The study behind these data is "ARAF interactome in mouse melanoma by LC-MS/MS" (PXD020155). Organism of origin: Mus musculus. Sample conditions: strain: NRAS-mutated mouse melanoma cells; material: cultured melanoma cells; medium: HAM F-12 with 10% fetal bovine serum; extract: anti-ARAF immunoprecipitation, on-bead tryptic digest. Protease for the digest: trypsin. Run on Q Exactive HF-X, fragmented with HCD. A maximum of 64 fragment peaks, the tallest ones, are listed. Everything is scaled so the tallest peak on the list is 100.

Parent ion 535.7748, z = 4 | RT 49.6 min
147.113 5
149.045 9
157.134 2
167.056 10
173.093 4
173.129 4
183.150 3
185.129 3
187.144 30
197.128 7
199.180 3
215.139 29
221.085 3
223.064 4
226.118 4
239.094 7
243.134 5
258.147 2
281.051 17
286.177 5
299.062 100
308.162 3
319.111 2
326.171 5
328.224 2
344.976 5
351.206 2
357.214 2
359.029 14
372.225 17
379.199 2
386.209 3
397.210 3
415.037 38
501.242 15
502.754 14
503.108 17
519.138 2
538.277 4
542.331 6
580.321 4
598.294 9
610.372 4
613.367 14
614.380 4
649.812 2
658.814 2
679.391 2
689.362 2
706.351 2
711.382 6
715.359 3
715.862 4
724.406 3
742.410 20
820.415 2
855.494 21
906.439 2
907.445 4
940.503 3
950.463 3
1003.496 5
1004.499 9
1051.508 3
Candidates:
  RTQDPLLAGHTGLDNFEQK, 0.90
Formula: C92H146N28O31; Theoretical neutral mass: 2139.0709 Da; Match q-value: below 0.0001; Residues whose order the peaks leave open: R1-Q3, A8-H10, G12-Q18
Peaks accounted for:
y1 147.113
y8 950.463
y9 1051.508
y12²⁺ 658.814
y13²⁺ 715.359
y15²⁺ 820.415
b3 386.209
b4 501.242
b5 598.294
b6 711.382
y2-NH3 258.147
y12-H2O²⁺ 649.812
y13-H2O²⁺ 706.351
y13²⁺+i 715.862
Another precursor seems to contribute: TLIEAGLPQK [z=2] - b2 215.139, b3 328.224, y3 372.225, y5 542.331, y6 613.367, y7 742.410, y8 855.494